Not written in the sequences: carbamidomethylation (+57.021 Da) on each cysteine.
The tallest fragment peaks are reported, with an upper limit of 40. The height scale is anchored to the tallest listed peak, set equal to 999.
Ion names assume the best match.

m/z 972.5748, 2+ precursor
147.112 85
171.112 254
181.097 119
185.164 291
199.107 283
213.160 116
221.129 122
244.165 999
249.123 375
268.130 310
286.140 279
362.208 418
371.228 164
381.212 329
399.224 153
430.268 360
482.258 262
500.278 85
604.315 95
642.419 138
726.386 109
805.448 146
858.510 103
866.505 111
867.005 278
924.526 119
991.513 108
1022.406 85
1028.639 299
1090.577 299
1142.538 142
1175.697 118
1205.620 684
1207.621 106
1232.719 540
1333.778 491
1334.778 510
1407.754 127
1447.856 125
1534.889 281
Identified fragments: y_1 (147.11) | a_2 (185.16) | b_2 (213.16) | y_2 (244.17) | PTS-H2O internal (268.13) | PTS internal (286.14) | PTSL internal (399.22) | y_4 (430.27) | y_6 (642.42) | y_17^2 (866.51) | y_10 (1028.64) | b_11 (1090.58) | y_11 (1175.70) | y_12 (1232.72) | y_13 (1333.78) | y_13 M+1 (1334.78)
Rank 1: LVPTSLTGFSSLVLVSVPK, probability 0.99
Modifications: none
Formula: C91H154N20O26
Theoretical neutral mass: 1943.1343 Da
Cleavages seen: 10 of 18
Protein match: Sugar ABC transporter substrate-binding protein (B9G79_08760, A0A1Z3N887)
Residues: 540-558
Order taken from the database: L1-V2, P3-L6, L12-V13, L14-V15, S16-V17

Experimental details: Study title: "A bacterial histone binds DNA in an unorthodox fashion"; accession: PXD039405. Recorded for this sample: organism: Bdellovibrio bacteriovorus; material: cells; extract: whole cell extract; method: Q Exactive, HCD, 120 min gradient. The protease used was trypsin. These are HCD spectra.